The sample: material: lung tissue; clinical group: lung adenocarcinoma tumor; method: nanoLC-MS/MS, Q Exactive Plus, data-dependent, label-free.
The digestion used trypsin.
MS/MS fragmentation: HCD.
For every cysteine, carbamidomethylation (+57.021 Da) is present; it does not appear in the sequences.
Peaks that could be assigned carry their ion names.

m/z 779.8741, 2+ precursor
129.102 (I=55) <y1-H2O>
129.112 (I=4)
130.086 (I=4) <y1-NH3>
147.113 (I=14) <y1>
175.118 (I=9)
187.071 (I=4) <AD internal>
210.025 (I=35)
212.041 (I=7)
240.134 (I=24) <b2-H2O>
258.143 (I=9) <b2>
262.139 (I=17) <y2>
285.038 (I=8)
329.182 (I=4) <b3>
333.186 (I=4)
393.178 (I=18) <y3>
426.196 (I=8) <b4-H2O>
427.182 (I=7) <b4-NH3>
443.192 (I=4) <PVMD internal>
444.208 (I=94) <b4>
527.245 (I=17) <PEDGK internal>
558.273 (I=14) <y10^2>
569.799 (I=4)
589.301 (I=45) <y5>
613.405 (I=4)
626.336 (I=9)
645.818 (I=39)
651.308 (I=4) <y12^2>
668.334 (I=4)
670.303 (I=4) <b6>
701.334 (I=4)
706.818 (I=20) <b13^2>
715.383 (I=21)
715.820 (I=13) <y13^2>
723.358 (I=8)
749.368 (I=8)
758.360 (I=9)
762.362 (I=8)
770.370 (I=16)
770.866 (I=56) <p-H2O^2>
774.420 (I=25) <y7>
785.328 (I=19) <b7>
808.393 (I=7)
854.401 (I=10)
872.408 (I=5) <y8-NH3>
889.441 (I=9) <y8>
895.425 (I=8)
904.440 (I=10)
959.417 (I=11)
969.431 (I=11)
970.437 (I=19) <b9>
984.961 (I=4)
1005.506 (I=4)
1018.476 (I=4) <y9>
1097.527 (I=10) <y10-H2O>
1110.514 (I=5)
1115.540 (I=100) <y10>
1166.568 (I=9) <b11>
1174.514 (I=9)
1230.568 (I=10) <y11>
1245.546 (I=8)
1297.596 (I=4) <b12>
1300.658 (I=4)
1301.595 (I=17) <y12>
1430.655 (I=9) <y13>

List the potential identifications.
1. KEADPEDGKPVMDK	very high

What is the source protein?
Calpastatin (CAST, P20810), residues 444 to 457.

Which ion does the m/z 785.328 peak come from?
For m/z 785.328, the assignment is b7: the first 7 residues (KEADPED), charge 1+.

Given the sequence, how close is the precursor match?
The calculated m/z comes out at 779.8745, for an error of -0.5 ppm.

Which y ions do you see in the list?
y1, y2, y3, y5, y7, y8, y9, y10, y11, y12 and y13.